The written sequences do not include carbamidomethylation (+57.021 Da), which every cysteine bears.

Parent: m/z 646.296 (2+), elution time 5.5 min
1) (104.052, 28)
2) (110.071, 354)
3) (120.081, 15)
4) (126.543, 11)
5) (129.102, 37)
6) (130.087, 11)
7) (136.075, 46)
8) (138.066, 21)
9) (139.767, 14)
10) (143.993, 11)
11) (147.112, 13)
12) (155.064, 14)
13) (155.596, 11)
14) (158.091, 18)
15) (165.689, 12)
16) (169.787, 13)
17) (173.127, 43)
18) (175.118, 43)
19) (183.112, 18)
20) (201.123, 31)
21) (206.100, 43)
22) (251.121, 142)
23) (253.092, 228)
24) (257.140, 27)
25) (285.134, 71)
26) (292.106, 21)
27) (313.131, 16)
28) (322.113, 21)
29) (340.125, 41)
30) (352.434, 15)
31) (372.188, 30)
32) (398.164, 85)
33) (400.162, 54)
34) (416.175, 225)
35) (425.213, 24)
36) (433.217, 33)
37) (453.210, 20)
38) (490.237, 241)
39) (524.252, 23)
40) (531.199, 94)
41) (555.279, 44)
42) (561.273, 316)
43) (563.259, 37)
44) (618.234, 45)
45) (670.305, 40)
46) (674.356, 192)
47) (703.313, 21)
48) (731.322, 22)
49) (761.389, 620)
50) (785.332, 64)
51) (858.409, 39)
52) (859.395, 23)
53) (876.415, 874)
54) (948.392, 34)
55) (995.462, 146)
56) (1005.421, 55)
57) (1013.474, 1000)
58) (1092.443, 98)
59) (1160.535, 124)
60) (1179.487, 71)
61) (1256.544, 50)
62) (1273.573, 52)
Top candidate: MFHDSLAGGSGGR (high, 99%)
Modified residues: none
Bonds covered: 9 of 12
Stretches of unproven order: G9-G12
Labelled peaks: {"104.052": "imm M", "110.071": "imm H", "120.081": "imm F", "158.091": "y1-NH3", "173.127": "int. SL-CO", "175.118": "y1", "183.112": "int. SL-H2O", "201.123": "int. SL", "251.121": "a2", "253.092": "int. HD", "257.140": "int. FH-CO", "285.134": "int. FH", "322.113": "int. HDS-H2O", "340.125": "int. HDS", "372.188": "y9-H2O++", "398.164": "b3-H2O", "400.162": "int. FHD", "416.175": "b3", "433.217": "y5", "453.210": "int. HDSL", "490.237": "y6", "531.199": "b4", "561.273": "y7", "618.234": "b5", "674.356": "y8", "731.322": "b6", "761.389": "y9", "858.409": "y10-H2O", "859.395": "y10-NH3", "876.415": "y10", "995.462": "y11-H2O", "1013.474": "y11", "1160.535": "y12"}

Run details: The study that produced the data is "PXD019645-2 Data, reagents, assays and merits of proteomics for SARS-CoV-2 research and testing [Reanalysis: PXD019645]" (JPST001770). Digestion: trypsin. Instrument for these spectra: Orbitrap Fusion Lumos.